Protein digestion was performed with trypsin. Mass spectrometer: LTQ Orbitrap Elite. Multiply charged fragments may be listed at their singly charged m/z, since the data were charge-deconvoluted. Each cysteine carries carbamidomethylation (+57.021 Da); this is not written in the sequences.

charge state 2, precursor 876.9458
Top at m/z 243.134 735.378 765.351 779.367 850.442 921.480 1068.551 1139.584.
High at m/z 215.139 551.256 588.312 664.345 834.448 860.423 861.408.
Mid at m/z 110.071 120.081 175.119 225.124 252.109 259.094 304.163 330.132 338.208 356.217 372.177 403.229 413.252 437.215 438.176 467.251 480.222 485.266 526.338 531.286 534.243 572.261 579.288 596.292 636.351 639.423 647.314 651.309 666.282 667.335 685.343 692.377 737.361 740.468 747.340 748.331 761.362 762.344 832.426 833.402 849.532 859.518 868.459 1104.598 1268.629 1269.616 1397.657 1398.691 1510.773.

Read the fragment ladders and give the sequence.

A precursor at m/z 876.9458 with charge 2+ means a neutral mass of 1751.877 Da.

The y ions, taken from the C-terminus, build up from water plus a proton (19.018):
y1 175.119: +156.101 = R
y2 304.163: +129.044 = E
y3 403.229: +99.066 = V
y4 531.286: +128.057 = Q
y5 588.312: +57.026 = G
y6 735.378: +147.066 = F
y7 834.448: +99.070 = V
y8 921.480: +87.032 = S
y9 1068.551: +147.071 = F
y10 1139.584: +71.033 = A
y11 1268.629: +129.045 = E
y12 1397.657: +129.028 = E
Going from the last y ion to the whole peptide (MH+): 355.23 = a gap, not read here

Take a proton (1.007) as the start and read the b series from the N-terminus:
b2 243.134: +242.127 = perhaps E + L/I, or K + N (order unknown)
b3 356.217: +113.083 = L/I
b4 485.266: +129.049 = E
b6 685.343: +200.077 = perhaps A + E (order unknown)

Result: <gap 242.127>LEEAFSVFGQVER, incomplete where a mass is shown. Each L may be isoleucine.

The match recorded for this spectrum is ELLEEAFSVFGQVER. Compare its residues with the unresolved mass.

242.127 Da is EL, whose residues add up to 242.127.
Peptide mass: 1751.873 Da (calculated).

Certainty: 99%
Marked peaks: y1 at 175.119; y2 at 304.163; y3 at 403.229; y4 at 531.286; y5 at 588.312; y6 at 735.378; y7 at 834.448; y8 at 921.480; y9 at 1068.551; y10 at 1139.584; y11 at 1268.629; y12 at 1397.657; y13 at 1510.773; b2 at 243.134; b3 at 356.217; b4 at 485.266; b6 at 685.343; b2-H2O at 225.124; b3-H2O at 338.208; b4-H2O at 467.251; b5-H2O at 596.292; b6-H2O at 667.335; a2 at 215.139; internal EE at 259.094; internal EEA at 330.132; internal LEE at 372.177; F immonium at 120.081